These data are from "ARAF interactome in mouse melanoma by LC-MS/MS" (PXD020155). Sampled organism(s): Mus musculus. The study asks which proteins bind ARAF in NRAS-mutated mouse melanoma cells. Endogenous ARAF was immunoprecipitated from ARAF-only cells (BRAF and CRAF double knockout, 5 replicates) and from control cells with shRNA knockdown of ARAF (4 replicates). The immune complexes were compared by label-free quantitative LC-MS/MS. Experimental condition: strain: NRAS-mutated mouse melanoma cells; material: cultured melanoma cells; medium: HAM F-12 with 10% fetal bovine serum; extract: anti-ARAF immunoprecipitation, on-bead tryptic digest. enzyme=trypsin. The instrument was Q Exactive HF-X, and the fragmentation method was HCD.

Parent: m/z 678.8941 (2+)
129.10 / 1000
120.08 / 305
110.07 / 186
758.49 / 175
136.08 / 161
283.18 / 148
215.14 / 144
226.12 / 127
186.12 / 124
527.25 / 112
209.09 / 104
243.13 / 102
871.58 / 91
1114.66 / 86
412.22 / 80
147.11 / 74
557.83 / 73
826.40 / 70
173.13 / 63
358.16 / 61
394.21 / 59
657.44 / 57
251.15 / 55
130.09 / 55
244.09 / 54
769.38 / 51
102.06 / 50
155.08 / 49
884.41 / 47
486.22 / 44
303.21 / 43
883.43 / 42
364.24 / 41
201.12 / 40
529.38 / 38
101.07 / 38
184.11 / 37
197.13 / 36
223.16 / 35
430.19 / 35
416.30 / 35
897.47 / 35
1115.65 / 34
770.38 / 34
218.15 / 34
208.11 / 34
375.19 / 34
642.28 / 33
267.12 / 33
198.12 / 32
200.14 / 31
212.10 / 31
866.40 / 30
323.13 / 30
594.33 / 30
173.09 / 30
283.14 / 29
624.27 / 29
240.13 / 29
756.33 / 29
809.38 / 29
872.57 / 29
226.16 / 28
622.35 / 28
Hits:
1. LEDQLTQILRK | 99%
Elemental formula: C59H105N17O19; Theoretical neutral mass: 1355.7773 Da; Precursor error: -2.7 ppm; Protein: HECT domain E3 ubiquitin protein ligase 4 (Hectd4, E9Q2E4); Protein positions: 3732-3742; Organism: Mus musculus; Observed mass: 1355.774 Da; Specificity: one end was not made by the enzyme; Residues the ladder does not order: none
Annotation: Q immonium at 101.07, E immonium at 102.06, y1-H2O+ at 129.10, y1-NH3+ at 130.09, y1+ at 147.11, a2+ at 215.14, b2+ at 243.13, y2+ at 303.21, b3+ at 358.16, y3+ at 416.30, b4+ at 486.22, y4+ at 529.38, y9++ at 557.83, y10++ at 622.35, y5+ at 657.44, y6+ at 758.49, y7+ at 871.58, y9+ at 1114.66